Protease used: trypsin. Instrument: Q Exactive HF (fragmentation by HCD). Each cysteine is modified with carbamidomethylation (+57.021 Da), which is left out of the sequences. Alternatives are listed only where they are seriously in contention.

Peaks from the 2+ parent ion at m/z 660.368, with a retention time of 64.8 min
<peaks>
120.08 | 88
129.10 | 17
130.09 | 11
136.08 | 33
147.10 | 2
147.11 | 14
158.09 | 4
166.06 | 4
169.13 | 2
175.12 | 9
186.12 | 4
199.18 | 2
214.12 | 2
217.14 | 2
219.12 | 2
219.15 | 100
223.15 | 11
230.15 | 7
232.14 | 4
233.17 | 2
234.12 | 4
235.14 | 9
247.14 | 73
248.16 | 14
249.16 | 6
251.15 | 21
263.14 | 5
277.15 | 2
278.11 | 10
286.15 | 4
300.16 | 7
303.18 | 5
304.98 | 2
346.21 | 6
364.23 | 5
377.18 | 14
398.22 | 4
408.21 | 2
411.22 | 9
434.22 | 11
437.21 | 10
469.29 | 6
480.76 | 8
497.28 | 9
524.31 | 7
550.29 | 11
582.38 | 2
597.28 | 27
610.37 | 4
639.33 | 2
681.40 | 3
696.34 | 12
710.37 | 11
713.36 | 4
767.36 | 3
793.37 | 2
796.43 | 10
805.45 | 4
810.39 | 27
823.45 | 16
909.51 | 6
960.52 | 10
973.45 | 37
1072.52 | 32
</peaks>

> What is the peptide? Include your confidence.
VFLHLADIYTK [0.99]

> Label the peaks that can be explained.
- y1, 147.11
- y2, 248.16
- y3, 411.22
- y4, 524.31
- y5, 639.33
- y6, 710.37
- y7, 823.45
- y8, 960.52
- y8++, 480.76
- b2, 247.14
- b4, 497.28
- b5, 610.37
- b6, 681.40
- b7, 796.43
- b8, 909.51
- y1-H2O, 129.10
- y1-NH3, 130.09
- y2-H2O, 230.15
- y7-H2O, 805.45
- a2, 219.15
- a4, 469.29
- a5, 582.38
- internal LH-CO, 223.15
- internal IY-CO, 249.16
- internal LH, 251.15
- internal IY, 277.15
- internal LAD, 300.16
- internal LHL, 364.23
- internal FLH, 398.22
- internal HLAD, 437.21
- immonium F, 120.08
- immonium Y, 136.08
Probable second peptide in the scan: FVVYNVYMAGR, 2+, precursor 659.83. Ions: y1 175.12, y2 232.14, y3 303.18, b3 346.21, y4 434.22, y5 597.28, y6 696.34, y7 810.39, y8 973.45, y9 1072.52